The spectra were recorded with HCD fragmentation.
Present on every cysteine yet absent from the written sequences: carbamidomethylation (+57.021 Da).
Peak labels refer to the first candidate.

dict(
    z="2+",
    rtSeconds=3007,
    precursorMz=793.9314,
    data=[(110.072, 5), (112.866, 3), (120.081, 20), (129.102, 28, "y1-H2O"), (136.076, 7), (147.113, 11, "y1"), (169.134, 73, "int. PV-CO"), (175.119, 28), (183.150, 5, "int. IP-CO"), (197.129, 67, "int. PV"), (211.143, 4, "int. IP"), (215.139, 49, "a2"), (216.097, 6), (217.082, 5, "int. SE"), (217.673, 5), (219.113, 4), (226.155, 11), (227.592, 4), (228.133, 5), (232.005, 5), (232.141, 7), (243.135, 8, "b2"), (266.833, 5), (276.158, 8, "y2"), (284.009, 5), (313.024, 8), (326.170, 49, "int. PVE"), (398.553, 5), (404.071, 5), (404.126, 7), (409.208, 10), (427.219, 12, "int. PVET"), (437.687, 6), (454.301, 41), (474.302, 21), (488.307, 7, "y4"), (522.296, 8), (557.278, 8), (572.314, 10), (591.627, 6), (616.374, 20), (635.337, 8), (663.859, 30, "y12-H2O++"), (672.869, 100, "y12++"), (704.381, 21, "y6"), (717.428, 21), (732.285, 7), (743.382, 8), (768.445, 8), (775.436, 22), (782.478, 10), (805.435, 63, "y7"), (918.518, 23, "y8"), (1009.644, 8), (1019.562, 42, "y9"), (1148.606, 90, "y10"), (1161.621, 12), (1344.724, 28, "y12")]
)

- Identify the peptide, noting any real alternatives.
  EIPVETITSEVIEK [99%]

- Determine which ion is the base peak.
  The peak at m/z 672.869 is y12++: the last 12 residues (PVETITSEVIEK), charge 2+.

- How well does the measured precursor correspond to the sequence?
  Calculated m/z 793.9298 implies an error of +2.0 ppm.

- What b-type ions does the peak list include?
  b2.